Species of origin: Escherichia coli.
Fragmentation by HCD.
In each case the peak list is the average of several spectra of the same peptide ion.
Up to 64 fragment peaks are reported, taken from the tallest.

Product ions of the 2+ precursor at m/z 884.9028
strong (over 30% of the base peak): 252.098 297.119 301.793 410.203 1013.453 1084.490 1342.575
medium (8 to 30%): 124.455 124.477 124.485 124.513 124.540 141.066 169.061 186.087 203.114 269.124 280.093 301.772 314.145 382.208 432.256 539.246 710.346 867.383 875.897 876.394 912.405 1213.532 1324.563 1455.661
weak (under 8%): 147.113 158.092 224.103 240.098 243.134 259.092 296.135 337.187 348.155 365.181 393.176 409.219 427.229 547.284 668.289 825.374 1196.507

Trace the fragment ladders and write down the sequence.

Precursor: m/z 884.9028; charge: 2+; neutral mass: 1767.791 Da.

Reading from the C-terminal end, the y series starts at water plus a proton (19.018):
y1 147.113: +128.095 = K
y3 432.256: +285.143 = a gap that could be E + R, or V + W
y4 547.284: +115.028 = D
y5 710.346: +163.062 = Y
y6 825.374: +115.028 = D
y7 912.405: +87.031 = S
y8 1013.453: +101.048 = T
y9 1084.490: +71.037 = A
y10 1213.532: +129.042 = E
y11 1342.575: +129.043 = E
y12 1455.661: +113.086 = L/I
Gap between the last y ion and the whole peptide (MH+): 313.14 = unidentified residues

b ions read from the N-terminal end; the starting point is a proton (1.007):
b ion 186.087: +185.080 = a gap that could be A + N, or G + Q
b ion 314.145: +128.058 = Q
b ion 427.229: +113.084 = L/I

That gives [185.080]QLEEATSDYD[285.143]K; these steps do not settle the rest. I and L are not distinguished.

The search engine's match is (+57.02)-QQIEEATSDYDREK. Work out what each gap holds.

185.080 Da is (+57.02)-Q, whose residues add up to 185.080.
285.143 Da is RE, whose residues add up to 285.144.
Its calculated mass is 1767.791 Da, and the precursor gives 1767.791.

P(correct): 0.99
Explained peaks: 147.113 = y1, 158.092 = a1, 186.087 = b1, 243.134 = internal IE, 259.092 = internal EE, 296.135 = b2-H2O, 297.119 = b2-NH3, 314.145 = b2, 409.219 = b3-H2O, 410.203 = b3-NH3, 427.229 = b3, 432.256 = y3, 539.246 = b4-NH3, 547.284 = y4, 668.289 = b5-NH3, 710.346 = y5, 825.374 = y6, 875.897 = p-H2O++, 876.394 = p-NH3++, 912.405 = y7, 1013.453 = y8, 1084.490 = y9, 1196.507 = y10-NH3, 1213.532 = y10, 1324.563 = y11-H2O, 1342.575 = y11, 1455.661 = y12